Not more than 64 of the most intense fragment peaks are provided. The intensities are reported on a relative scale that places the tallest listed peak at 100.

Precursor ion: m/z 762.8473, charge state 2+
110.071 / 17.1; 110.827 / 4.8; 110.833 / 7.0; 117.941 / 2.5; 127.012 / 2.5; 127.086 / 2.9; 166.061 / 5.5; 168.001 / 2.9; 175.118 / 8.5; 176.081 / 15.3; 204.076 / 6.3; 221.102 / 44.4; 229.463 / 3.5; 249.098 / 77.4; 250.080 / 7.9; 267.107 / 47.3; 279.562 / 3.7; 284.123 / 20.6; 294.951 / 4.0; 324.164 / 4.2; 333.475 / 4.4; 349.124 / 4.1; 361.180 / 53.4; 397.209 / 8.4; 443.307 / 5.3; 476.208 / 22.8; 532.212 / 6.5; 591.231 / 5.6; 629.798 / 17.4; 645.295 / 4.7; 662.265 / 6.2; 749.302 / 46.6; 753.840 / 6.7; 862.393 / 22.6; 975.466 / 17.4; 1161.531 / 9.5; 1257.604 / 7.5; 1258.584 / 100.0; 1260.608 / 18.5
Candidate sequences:
- EHPGQ[+0.9840]LLSADDGER (confident, 99%)
Backbone bonds with an ion: 10 of 13 | Source protein: Protein naked cuticle homolog 2 (NKD2, Q969F2) | Protein positions: 79-92 | Species: Homo sapiens | Neutral mass: 1523.680 Da | Order taken from the database: E1-H2, G4-Q5, G12-E13
What each peak is: 110.071 is immonium H, 175.118 is y1, 249.098 is b2-H2O, 267.107 is b2, 284.123 is int. PGQ[+0.9840], 361.180 is y3, 476.208 is y4, 532.212 is b5-H2O, 591.231 is y5, 629.798 is y12 2+, 645.295 is b6-H2O, 662.265 is y6, 749.302 is y7, 753.840 is prec-H2O 2+, 862.393 is y8, 975.466 is y9, 1161.531 is y11, 1258.584 is y12

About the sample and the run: Sample origin: Homo sapiens. Protease used: trypsin. Fragment ions were generated by HCD.